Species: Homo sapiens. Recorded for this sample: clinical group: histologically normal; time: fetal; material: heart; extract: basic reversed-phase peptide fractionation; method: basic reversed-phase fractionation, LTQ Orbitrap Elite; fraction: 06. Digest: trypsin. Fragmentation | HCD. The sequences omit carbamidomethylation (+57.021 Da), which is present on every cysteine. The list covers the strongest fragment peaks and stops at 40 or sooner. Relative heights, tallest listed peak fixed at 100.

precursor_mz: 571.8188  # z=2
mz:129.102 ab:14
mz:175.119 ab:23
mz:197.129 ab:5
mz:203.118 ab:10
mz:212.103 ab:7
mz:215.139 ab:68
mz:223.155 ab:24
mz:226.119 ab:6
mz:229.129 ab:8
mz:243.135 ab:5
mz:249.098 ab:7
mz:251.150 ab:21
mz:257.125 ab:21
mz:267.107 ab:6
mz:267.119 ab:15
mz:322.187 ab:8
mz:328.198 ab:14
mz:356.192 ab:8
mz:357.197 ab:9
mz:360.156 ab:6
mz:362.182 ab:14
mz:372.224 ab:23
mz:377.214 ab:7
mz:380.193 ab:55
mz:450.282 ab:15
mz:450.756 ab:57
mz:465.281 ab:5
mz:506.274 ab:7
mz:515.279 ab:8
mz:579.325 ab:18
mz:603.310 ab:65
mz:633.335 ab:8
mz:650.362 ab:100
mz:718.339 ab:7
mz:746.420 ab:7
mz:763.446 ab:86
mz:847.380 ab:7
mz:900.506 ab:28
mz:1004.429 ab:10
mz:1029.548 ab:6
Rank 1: LEHLAEKFR
Match probability: 70%
Close rivals: LQ[+0.9840]HLAEKFR, probability 20%
Observed mass: 1141.623 Da
Peak annotations (best match):
175.119,y1
322.187,y2
450.282,y3
579.325,y4
650.362,y5
763.446,y6
900.506,y7
450.756,y7^2+
1029.548,y8
515.279,y8^2+
243.135,b2
380.193,b3
633.335,y5-NH3
746.420,y6-NH3
506.274,y8-H2O^2+
362.182,b3-H2O
215.139,a2
223.155,internal HL-CO
249.098,internal EH-H2O
251.150,internal HL
267.107,internal EH